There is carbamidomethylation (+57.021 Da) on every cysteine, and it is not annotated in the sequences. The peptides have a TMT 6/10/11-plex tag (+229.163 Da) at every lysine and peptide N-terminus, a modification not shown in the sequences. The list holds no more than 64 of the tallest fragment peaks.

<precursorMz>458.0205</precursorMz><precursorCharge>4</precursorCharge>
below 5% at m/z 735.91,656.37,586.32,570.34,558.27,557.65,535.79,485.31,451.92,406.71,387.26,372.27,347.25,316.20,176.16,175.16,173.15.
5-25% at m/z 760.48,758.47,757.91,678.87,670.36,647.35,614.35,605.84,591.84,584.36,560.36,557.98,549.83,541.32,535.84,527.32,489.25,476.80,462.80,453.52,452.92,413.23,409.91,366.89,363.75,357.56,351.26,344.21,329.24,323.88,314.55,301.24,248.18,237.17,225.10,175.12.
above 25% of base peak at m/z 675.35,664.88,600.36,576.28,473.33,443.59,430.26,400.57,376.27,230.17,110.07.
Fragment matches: 376.27 is y1, 473.33 is y2, 237.17 is y2++, 372.27 is b2++, 485.31 is b4++, 323.88 is b4+++, 549.83 is b5++, 366.89 is b5+++, 614.35 is b6++, 409.91 is b6+++, 678.87 is b7++, 452.92 is b7+++, 584.36 is y3-H2O, 363.75 is b2-NH3++, 476.80 is b4-NH3++, 541.32 is b5-NH3++, 605.84 is b6-NH3++, 670.36 is b7-NH3++, 453.52 is parent-H2O++++, 230.17 is intact tag
Peptide: KRPEEEEPK
Conf.: 98%
Competing matches: none found
Elemental formula: C72[13C]12H140N17[15N]3O24 | Error: -7.3 ppm | Matched intensity: 43%

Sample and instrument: Enzyme used for proteolysis: trypsin. Fragmentation | HCD.